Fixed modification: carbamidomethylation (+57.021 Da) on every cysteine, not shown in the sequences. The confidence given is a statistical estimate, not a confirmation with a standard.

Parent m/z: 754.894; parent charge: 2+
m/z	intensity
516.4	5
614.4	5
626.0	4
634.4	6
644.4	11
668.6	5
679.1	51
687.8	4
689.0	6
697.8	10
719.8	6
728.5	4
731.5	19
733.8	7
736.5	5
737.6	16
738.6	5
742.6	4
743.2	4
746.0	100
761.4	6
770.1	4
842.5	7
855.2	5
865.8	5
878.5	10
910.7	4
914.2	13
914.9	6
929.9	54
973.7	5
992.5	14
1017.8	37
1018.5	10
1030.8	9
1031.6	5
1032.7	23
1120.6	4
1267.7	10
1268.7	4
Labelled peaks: 516.4 is y4, 644.4 is y6, 731.5 is y7, 878.5 is y8, 992.5 is y9, 1120.6 is y10, 1267.7 is y11, 634.4 is y11^2, 614.4 is b5-NH3, 761.4 is b6-NH3, 746.0 is p-H2O^2, 1268.7 is y11+i
Peptide call: QIFQNFSGADLLR
Estimated confidence: very high
Runners-up: none close
Modified residues: none | Elemental formula: C68H105N19O20 | Calculated mass: 1507.7783 Da | Intensity explained: 38% | Bond coverage: 7 of 12 | Precursor neutral mass: 1507.773 Da

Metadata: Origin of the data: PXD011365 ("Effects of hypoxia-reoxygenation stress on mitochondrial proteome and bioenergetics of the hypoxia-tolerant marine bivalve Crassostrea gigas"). Sample from Magallana gigas. Experimental condition: material: gill mitochondria; extract: phosphoprotein-enriched mitochondrial proteins. Enzymatic digestion was performed using trypsin. MS2 resolution: low (0.5 m/z tolerance).